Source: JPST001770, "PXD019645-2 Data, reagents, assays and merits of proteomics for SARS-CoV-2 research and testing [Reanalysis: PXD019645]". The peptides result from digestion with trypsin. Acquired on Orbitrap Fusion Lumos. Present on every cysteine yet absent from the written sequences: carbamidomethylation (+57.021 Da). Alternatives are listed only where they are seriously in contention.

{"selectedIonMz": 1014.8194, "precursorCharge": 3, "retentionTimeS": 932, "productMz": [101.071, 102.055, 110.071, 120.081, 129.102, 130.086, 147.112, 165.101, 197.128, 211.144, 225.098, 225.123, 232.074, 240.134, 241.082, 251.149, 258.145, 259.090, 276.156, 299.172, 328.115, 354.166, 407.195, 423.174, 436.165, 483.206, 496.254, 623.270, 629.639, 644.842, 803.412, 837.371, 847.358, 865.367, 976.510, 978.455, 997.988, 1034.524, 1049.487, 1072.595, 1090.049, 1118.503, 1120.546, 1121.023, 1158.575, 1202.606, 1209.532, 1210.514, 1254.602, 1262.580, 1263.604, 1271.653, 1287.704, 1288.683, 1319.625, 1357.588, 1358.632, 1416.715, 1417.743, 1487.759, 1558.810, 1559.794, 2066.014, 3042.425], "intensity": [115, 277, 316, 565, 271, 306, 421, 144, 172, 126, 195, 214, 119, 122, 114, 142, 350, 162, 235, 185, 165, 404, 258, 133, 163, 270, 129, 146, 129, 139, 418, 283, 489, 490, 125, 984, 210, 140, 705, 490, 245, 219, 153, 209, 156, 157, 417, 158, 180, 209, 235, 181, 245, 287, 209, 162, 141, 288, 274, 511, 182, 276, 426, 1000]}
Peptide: (pyro)-QLEESASHLACFQAAESQLRPWLMEK [very high, 99%]
PTMs: cyclisation to pyroglutamate on the N-terminus
Calculated mass: 3041.4375 Da
Intensity explained: 68%
Cleavages seen: 16 of 25
Measured neutral mass: 3041.436 Da
Marked peaks: immonium Q = 101.071; immonium E = 102.055; immonium H = 110.071; immonium F = 120.081; y1-H2O = 129.102; y1-NH3 = 130.086; y1 = 147.112; a2 = 197.128; int SH = 225.098; b2 = 225.123; int AC = 232.074; int EE-H2O = 241.082; int HL = 251.149; y2-H2O = 258.145; int EE = 259.090; y2 = 276.156; b3 = 354.166; y3 = 407.195; int CFQ = 436.165; b4 = 483.206; b6-H2O = 623.270; y6 = 803.412; a8 = 837.371; b8-H2O = 847.358; b8 = 865.367; b9 = 978.455; b10 = 1049.487; y8 = 1072.595; b11 = 1209.532; y10 = 1287.704; y11 = 1416.715; y12 = 1487.759; y13 = 1558.810; precursor = 3042.425